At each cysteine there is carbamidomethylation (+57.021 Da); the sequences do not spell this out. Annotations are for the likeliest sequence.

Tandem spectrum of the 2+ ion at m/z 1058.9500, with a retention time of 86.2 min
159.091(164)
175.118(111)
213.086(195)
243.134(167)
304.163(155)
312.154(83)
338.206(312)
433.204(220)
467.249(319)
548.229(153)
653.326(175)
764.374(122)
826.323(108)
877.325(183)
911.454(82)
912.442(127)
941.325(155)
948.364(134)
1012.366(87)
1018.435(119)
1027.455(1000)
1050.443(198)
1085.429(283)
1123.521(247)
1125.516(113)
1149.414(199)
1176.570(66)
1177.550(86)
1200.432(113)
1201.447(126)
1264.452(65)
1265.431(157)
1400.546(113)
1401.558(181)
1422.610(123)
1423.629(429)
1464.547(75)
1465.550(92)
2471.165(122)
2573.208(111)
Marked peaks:
- immonium W, 159.091
- y1, 175.118
- y2, 304.163
- b3, 338.206
- y3, 433.204
- b4, 467.249
- y4, 548.229
- b5, 653.326
- y7, 941.325
- y8-CH4SO, 948.364
- y8, 1012.366
- prec-NH3++, 1050.443
- y9-CH4SO, 1085.429
- y9, 1149.414
- b10, 1176.570
- y10, 1264.452
Ranked matches:
* [-17.0265]-QLIEWSIDHAMM[+15.9949]DDEER (0.55)
* [-17.0265]-QLIEWSIDHAM[+15.9949]MDDEER (0.45)
Measured neutral mass: 2115.885 Da

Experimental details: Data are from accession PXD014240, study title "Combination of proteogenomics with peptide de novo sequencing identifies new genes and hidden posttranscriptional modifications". Organism of origin: Sordaria macrospora. Sample conditions: strain: R19027 (wild type); genotype: wild type; genome: PRJNA391581; material: mycelium; time: 7 days; medium: BMM liquid medium; method: trypsin digestion, pH 8. Enzymatic digestion was performed using trypsin.